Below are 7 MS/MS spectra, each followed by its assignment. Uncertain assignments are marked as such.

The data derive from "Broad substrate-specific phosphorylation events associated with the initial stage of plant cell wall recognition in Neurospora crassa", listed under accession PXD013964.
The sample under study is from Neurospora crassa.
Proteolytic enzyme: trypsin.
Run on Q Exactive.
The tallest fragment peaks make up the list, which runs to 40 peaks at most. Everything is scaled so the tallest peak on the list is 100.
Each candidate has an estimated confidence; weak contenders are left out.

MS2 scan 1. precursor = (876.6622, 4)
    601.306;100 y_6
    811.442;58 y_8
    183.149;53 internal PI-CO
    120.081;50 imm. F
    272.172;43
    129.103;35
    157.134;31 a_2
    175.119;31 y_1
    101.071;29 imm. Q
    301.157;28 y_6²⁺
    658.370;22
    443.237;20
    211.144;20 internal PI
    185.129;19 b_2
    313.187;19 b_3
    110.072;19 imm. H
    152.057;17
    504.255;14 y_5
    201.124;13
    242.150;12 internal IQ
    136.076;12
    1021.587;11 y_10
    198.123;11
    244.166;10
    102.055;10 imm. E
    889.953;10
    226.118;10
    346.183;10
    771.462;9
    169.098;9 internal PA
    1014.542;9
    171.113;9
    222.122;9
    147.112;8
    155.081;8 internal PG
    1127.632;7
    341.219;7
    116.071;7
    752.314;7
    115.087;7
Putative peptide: AIQFGFDES(+79.97)PAITHST(+79.97)PHAAGSVPIPIPGSNAR as its M+1 isotope
ID confidence: 0.15
Also possible: AIQFGFDES(+79.97)PAITHSTPHAAGS(+79.97)VPIPIPGSNAR as its M+1 isotope (0.15); AIQFGFDES(+79.97)PAITHS(+79.97)TPHAAGSVPIPIPGSNAR as its M+1 isotope (0.05); AIQFGFDESPAITHST(+79.97)PHAAGS(+79.97)VPIPIPGSNAR as its M+1 isotope (0.05); anything else (0.60)
The fragments leave the site open.

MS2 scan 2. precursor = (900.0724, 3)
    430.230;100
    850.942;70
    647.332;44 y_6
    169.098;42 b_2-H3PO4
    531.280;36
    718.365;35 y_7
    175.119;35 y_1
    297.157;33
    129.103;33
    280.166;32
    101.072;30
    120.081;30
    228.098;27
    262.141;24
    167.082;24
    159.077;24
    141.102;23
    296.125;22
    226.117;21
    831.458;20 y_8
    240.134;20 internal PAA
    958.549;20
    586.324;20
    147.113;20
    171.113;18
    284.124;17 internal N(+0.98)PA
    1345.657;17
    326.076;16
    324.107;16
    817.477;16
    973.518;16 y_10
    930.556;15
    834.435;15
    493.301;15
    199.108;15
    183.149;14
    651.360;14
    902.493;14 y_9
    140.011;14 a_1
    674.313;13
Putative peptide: S(+79.97)VPS(+79.97)EPSTPVAASN(+0.98)PAAAAIAGVMANR as its M+1 isotope
ID confidence: 0.35
Also possible: S(+79.97)VPSEPST(+79.97)PVAASNPAAAAIAGVMANR as its M+2 isotope (0.15); S(+79.97)VPSEPSTPVAAS(+79.97)NPAAAAIAGVMANR as its M+2 isotope (0.15); S(+79.97)VPSEPS(+79.97)TPVAASNPAAAAIAGVMANR as its M+2 isotope (0.10); anything else (0.25)

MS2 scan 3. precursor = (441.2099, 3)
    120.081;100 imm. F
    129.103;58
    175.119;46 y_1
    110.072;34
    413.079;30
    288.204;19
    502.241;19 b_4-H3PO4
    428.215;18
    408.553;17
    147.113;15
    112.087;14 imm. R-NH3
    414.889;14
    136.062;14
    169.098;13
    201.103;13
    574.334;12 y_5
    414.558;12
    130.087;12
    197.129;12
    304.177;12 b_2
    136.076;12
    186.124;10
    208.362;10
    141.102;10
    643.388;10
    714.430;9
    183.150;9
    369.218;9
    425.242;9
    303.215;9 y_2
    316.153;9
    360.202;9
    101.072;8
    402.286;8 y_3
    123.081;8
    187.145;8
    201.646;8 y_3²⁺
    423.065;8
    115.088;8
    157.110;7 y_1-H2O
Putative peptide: RFT(+79.97)DFGDVKR as its M+1 isotope
ID confidence: 0.99
Also possible: none

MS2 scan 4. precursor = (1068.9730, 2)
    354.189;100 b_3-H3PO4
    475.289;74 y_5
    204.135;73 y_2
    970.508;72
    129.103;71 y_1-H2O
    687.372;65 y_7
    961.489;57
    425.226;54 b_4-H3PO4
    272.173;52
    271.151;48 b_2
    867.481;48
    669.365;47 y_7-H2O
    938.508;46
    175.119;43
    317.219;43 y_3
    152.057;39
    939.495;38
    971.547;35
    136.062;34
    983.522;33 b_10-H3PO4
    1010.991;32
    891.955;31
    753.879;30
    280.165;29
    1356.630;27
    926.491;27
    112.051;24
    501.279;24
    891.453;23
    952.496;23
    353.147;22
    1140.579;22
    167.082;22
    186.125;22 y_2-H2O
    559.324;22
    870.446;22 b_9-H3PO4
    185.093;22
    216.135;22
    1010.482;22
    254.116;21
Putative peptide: RNT(+79.97)ASSVATLS(+79.97)SNPDGTLGK as its M+1 isotope
ID confidence: 0.45
Also possible: RNTASSVAT(+79.97)LS(+79.97)SNPDGTLGK as its M+1 isotope (0.15); RNTASS(+79.97)VATLS(+79.97)SNPDGTLGK as its M+1 isotope (0.10); RNT(+79.97)ASSVATLSS(+79.97)NPDGTLGK as its M+1 isotope (0.05); anything else (0.25)
The fragments leave the site open.

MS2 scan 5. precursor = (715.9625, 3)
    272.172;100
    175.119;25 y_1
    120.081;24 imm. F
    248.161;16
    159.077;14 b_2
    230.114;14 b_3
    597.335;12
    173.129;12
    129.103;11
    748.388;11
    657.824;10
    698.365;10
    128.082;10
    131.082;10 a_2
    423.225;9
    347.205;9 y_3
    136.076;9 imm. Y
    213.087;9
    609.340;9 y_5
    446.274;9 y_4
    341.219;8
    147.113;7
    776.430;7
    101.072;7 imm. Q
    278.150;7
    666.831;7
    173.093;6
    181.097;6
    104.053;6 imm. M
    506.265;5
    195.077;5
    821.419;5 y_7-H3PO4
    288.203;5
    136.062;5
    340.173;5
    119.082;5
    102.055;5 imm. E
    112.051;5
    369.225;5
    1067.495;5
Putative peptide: SAASQEDNSGFMT(+79.97)EYVATR as its M+2 isotope
ID confidence: 0.80
Also possible: SAASQEDNS(+79.97)GFMTEYVATR as its M+2 isotope (0.05); anything else (0.15)
The fragments leave the site open.

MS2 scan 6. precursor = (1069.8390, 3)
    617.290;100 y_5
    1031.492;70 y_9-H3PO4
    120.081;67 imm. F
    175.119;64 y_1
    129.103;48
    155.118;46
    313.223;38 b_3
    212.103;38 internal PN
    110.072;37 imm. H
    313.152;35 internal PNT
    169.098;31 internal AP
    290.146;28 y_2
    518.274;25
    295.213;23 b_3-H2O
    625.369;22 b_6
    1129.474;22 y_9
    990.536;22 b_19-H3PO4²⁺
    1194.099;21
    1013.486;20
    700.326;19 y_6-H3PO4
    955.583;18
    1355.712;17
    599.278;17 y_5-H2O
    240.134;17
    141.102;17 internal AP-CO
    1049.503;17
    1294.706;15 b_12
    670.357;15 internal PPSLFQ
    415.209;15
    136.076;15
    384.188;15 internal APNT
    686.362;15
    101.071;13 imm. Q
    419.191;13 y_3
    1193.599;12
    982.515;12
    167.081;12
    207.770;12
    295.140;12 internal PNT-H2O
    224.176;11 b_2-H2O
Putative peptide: KLAPNTPPSLFQPAPSHIT(+79.97)PPHT(+79.97)PTEDR as its M+1 isotope
ID confidence: 0.80
Also possible: KLAPNTPPSLFQPAPS(+79.97)HITPPHT(+79.97)PTEDR as its M+1 isotope (0.05); anything else (0.15)
The fragments leave the site open.

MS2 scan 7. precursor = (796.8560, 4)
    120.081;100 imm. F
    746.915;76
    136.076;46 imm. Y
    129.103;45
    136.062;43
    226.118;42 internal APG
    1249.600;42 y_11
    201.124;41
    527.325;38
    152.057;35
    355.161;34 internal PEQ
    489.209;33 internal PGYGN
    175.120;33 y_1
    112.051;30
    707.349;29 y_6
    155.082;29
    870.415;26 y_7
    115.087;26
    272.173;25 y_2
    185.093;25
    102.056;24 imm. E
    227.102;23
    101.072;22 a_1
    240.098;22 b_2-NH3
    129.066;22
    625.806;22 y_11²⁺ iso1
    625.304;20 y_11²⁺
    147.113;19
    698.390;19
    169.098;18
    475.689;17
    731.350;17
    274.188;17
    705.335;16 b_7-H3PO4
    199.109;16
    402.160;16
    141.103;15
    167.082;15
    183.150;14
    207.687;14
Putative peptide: QQS(+79.97)PGPQFAAPGYGNPEQPGPQYSAYNPR as its M+1 isotope
ID confidence: 0.35
Also possible: QQSPGPQFAAPGY(+79.97)GNPEQPGPQYSAYNPR as its M+1 isotope (0.25); anything else (0.40)
The fragments leave the site open.